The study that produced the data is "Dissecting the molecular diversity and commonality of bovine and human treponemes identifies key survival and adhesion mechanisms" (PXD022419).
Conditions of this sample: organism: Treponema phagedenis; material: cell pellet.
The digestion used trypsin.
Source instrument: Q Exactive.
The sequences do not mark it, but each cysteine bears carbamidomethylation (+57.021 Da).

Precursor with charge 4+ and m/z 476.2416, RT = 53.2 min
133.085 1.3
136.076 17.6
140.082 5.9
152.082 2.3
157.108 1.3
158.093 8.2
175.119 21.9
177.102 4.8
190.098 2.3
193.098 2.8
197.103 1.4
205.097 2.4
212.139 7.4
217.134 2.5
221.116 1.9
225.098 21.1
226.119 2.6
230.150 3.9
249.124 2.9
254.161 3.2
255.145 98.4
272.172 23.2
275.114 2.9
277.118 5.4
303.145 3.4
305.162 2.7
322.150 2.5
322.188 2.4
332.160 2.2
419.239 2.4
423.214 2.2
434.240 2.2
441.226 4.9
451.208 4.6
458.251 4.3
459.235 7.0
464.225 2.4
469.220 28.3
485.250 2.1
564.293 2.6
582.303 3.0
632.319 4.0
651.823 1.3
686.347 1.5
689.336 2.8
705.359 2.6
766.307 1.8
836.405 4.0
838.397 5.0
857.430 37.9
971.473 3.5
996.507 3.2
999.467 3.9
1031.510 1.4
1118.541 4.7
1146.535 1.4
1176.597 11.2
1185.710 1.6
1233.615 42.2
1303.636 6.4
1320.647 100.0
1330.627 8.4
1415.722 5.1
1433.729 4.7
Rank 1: HSPFLSGYRPQFYFR
How sure: 0.99
Modified residues: none
Calculated mass: 1900.9373 Da
Precursor error: +0.0 ppm
Matched intensity: 59%
Bonds covered: 11 of 14
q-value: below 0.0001
Source protein: Elongation factor Tu (tufA, A0A0B7GXP9)
Order taken from the database: H1-S2, Y8-R9, P10-Q11
Ions assigned: 136.076 -> Imm-Y | 157.108 -> y1-H2O | 158.093 -> y1-NH3 | 175.119 -> y1 | 197.103 -> a2 | 225.098 -> b2 | 226.119 -> int. PQ | 254.161 -> int. RP | 305.162 -> y2-NH3 | 322.150 -> b3 | 322.188 -> y2 | 332.160 -> int. SPF | 441.226 -> a4 | 451.208 -> b4-H2O | 464.225 -> int. SGYR | 469.220 -> b4 | 485.250 -> y3 | 564.293 -> b5-H2O | 582.303 -> b5 | 632.319 -> y4 | 651.823 -> y10-H2O++ | 857.430 -> y6 | 996.507 -> y7-NH3 | 1176.597 -> y8 | 1233.615 -> y9 | 1320.647 -> y10 | 1415.722 -> y11-H2O | 1433.729 -> y11